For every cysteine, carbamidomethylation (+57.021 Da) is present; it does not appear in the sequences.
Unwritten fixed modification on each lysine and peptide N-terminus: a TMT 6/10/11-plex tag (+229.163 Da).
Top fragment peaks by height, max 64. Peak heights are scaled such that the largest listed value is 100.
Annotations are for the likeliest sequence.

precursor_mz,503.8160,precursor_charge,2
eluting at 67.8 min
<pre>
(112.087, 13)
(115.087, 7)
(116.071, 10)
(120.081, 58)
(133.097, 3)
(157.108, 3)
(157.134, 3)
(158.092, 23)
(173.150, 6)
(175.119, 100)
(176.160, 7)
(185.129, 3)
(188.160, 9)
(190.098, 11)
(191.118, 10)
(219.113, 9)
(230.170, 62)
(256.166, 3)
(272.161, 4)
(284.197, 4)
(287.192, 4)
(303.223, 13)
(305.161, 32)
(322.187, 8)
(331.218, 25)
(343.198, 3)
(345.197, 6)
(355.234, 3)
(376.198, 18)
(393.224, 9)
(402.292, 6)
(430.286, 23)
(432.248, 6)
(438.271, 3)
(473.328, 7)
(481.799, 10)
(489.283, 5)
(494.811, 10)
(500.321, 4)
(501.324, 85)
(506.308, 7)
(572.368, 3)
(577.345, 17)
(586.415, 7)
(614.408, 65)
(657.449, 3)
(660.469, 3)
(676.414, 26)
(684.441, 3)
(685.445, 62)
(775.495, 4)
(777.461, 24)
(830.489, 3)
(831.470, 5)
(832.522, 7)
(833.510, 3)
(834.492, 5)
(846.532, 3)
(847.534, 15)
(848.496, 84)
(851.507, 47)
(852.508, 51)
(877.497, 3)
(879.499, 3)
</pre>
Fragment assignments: 112.087 immonium R-NH3 | 120.081 immonium F | 157.108 y1-H2O+ | 157.134 AI-CO internal | 158.092 y1-NH3+ | 175.119 y1+ | 185.129 AI internal | 191.118 AF-CO internal | 219.113 AF internal | 230.170 cleaved tag | 256.166 AIA internal | 284.197 VAI internal | 303.223 a1+ | 305.161 y2-NH3+ | 322.187 y2+ | 331.218 b1+ | 355.234 VAIA internal | 376.198 y3-NH3+ | 393.224 y3+ | 402.292 a2+ | 430.286 b2+ | 473.328 a3+ | 489.283 y4-NH3+ | 494.811 p-H2O++ | 501.324 b3+ | 506.308 y4+ | 577.345 y5+ | 586.415 a4+ | 614.408 b4+ | 657.449 a5+ | 676.414 y6+ | 685.445 b5+
What it could be:
- TVAIAFR, 99%
PTMs: only the fixed ones
Molecular formula: C44[13C]4H80N11[15N]O11
Theoretical neutral mass: 1005.6174 Da
Cleavages seen: 6 of 6
Measured neutral mass: 1005.617 Da

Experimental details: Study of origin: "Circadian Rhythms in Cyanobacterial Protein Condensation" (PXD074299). Sample origin: Synechococcus elongatus PCC 7942 = FACHB-805. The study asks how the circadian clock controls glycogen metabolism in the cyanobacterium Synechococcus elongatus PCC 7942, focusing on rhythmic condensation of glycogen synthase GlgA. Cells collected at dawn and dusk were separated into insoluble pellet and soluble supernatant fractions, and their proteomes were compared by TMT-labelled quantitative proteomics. Pellet and supernatant proteins chloroform-methanol extracted, trypsin digested, TMT labelled and fractionated; nano C18 Reprosil column, 180 min ACN gradient, Orbitrap Fusion Lumos DDA top20 HCD. Sample details: strain: PCC 7942; time: dusk; extract: soluble supernatant fraction. Digested with trypsin. The fragmentation method was HCD, and the measurements were made on Orbitrap Fusion Lumos.